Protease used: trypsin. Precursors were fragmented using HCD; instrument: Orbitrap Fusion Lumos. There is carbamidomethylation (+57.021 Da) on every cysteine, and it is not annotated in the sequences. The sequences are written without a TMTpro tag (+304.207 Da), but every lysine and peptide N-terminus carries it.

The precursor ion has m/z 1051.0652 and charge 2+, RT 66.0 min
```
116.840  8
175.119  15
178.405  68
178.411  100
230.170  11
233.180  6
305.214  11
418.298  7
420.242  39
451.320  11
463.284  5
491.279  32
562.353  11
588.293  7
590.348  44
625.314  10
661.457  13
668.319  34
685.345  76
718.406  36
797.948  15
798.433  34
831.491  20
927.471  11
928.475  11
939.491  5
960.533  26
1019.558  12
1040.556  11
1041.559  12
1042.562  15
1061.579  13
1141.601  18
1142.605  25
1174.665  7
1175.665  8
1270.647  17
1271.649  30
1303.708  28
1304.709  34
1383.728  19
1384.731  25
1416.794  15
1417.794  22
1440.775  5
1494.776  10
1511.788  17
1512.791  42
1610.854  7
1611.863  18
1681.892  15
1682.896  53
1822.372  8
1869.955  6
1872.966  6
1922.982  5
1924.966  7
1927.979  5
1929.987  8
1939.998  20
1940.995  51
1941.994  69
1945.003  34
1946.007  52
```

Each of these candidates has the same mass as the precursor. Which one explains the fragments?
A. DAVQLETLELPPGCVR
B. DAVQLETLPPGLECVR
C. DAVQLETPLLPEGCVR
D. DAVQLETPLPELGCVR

Final answer: A, DAVQLETLELPPGCVR. For the b and y ions, the match counts are 22 for A, 17 for B, 15 for C and 15 for D.

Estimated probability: 0.99
Peaks accounted for: y1 = 175.119, y5 = 588.293, y6 = 685.345, y7 = 798.433, y8 = 927.471, y9 = 1040.556, y10 = 1141.601, y11 = 1270.647, y12 = 1383.728, y13 = 1511.788, y14 = 1610.854, y15 = 1681.892, b1 = 420.242, b2 = 491.279, b3 = 590.348, b4 = 718.406, b5 = 831.491, b6 = 960.533, b7 = 1061.579, b8 = 1174.665, b9 = 1303.708, b10 = 1416.794, y6-17 = 668.319, y13-17 = 1494.776, a2 = 463.284, a3 = 562.353, p-17^2 = 1042.562, whole tag = 305.214, y8+i = 928.475, y9+i = 1041.559, b8+i = 1175.665, b9+i = 1304.709, y12+i = 1384.731, b10+i = 1417.794